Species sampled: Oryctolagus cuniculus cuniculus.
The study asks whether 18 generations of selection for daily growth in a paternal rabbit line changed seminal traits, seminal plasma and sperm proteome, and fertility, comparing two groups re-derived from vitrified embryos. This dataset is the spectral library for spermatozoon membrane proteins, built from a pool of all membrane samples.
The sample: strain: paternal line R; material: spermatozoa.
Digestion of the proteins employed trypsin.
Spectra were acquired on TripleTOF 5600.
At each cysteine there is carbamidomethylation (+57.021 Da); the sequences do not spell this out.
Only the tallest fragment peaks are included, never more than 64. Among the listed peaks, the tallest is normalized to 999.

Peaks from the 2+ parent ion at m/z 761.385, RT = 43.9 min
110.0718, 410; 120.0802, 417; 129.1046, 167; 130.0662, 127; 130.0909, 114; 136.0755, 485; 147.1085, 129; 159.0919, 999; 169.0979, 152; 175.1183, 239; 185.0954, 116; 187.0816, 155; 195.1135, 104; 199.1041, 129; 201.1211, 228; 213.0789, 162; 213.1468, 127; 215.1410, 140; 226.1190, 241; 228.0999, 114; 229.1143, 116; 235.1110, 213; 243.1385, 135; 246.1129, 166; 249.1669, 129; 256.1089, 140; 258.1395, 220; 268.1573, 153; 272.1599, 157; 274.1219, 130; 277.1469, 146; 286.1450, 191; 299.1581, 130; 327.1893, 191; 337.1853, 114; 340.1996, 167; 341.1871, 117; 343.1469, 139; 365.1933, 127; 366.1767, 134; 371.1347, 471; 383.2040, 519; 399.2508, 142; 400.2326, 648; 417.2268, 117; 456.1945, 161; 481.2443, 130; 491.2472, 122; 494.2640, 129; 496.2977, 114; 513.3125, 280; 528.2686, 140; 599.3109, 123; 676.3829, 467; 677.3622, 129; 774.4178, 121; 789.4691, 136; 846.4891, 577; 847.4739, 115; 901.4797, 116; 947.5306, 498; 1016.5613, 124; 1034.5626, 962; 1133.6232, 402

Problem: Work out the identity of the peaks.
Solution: y1 (175.12); y4 (400.23); y5 (513.31); y6 (676.38); y7 (789.47); y8 (846.49); y9 (947.53); y10 (1034.56); y11 (1133.62); y4-NH3 (383.20); y5-NH3 (496.30); y10-H2O (1016.56); b3-H2O (371.13); int PA (169.10); int PAG (226.12); int TGL (272.16); imm. Y (136.08); imm. W (159.09)

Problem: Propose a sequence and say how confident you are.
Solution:
1. DSWVSTGLYLPAGR [0.99]

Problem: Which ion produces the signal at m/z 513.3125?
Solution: m/z 513.3125: y5, the last 5 residues (LPAGR), charge 1+.

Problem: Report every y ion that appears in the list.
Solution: y1, y4, y5, y6, y7, y8, y9, y10 and y11.

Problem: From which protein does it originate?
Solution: Peptidase M60 domain-containing protein (A0A5F9CFD8), residues 533 to 546 (other genes whose proteins hold it: 2).